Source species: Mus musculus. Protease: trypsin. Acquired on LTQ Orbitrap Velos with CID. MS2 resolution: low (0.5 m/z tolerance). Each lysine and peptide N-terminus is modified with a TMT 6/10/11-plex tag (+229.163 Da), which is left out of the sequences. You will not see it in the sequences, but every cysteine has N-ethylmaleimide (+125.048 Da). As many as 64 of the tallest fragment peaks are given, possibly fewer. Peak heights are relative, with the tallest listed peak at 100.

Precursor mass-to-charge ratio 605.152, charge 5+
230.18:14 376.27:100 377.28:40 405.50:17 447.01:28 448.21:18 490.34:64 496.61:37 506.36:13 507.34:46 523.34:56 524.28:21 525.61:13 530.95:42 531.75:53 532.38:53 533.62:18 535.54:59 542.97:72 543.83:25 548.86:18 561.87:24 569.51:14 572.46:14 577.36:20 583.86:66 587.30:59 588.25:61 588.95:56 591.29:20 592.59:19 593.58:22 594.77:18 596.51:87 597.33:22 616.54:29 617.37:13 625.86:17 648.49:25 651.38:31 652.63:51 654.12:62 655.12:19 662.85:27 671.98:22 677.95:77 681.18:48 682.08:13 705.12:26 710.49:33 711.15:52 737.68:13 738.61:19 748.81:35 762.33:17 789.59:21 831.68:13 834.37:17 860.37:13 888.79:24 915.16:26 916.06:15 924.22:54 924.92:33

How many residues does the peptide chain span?
21 residues in total.

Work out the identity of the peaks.
y_1 +K (376.27), y_2 +F (523.34), y_3 +Q (651.38), y_5++ +LQ (447.01), y_10++ (652.63), y_13++ +NED (831.68), b_6++ (542.97), b_8++ +EF (681.18), b_11++ +NED (860.37), b_12++ +G (888.79), b_13++ +A (924.22), y_2-NH3 (506.36), b_13-H2O++ (915.16), y_2 M+1 (524.28)

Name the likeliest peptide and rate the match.
AIEALKEFNEDGALAVLQQFK (99%)

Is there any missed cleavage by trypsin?
The missed-cleavage count is 1, with no cut after K6.

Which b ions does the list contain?
b6, b8, b11, b12 and b13.